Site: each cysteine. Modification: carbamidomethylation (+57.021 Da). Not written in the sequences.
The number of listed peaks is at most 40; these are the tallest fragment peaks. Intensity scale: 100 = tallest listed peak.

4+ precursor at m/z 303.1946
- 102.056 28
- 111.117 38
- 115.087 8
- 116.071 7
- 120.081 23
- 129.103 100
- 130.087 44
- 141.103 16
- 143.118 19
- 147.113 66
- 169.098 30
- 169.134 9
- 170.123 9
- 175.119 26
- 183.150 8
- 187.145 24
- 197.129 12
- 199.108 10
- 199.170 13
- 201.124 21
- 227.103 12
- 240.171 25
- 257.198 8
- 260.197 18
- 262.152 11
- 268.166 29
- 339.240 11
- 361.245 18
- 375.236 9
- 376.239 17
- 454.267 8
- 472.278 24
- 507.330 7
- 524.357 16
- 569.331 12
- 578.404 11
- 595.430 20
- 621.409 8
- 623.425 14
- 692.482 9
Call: KKVPAVPETLK [0.99]
Precursor error: +0.0 ppm | Source protein: Large ribosomal subunit protein uL30 (Rpl7, P14148) | Location: 31-41 | Observed mass: 1208.749 Da | Residues whose order the peaks leave open: V3-A5, P7-E8
Peak assignments: immonium E 102.056 | b2^2 129.103 | y1-NH3 130.087 | int. PA-CO 141.103 | y1 147.113 | int. PA 169.098 | int. VP-CO 169.134 | b3-NH3^2 170.123 | int. VP 197.129 | int. PE-CO 199.108 | int. PE 227.103 | b2-NH3 240.171 | b2 257.198 | y2 260.197 | int. VPA 268.166 | b3-NH3 339.240 | y3 361.245 | y4-H2O 472.278 | b5-NH3 507.330 | b5 524.357 | y5-H2O 569.331 | a6 595.430 | b6 623.425

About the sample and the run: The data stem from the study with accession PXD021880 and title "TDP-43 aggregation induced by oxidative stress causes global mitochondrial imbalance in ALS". Material from Mus musculus was analysed. Digestion: trypsin. MS/MS acquired on Q Exactive HF. Note that fragments of known charge are reported as if singly charged.